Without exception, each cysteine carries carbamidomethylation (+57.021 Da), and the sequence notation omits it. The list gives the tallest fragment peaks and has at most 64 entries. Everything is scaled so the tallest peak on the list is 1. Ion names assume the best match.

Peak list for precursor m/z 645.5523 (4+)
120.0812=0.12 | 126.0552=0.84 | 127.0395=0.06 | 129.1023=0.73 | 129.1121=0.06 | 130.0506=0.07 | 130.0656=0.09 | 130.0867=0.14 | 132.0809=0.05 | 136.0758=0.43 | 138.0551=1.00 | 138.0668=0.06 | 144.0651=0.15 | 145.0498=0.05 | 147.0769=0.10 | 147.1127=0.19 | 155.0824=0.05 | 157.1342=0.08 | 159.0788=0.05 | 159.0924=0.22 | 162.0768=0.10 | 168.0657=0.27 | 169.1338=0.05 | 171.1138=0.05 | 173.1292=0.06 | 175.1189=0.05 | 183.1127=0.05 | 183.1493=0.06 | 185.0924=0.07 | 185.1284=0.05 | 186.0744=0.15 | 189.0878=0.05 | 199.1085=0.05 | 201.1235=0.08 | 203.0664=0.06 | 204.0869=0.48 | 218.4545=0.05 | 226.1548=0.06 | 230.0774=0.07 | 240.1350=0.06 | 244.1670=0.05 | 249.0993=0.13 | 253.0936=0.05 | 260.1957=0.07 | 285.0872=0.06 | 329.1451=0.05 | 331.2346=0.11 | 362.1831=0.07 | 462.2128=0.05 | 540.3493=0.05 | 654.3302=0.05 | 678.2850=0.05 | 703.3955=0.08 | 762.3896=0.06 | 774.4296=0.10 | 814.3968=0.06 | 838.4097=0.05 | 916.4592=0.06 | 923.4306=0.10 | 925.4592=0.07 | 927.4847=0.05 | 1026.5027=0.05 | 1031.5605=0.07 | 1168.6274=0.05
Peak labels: no ion series assigned
Candidate: unidentified
Measured neutral mass: 2578.180 Da

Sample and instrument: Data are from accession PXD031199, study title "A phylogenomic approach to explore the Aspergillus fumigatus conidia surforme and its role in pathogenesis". Recorded for this sample: material: conidial surface peptides (trypsin shaving); medium: potato dextrose agar. enzyme=trypsin. Instrument = Q Exactive HF.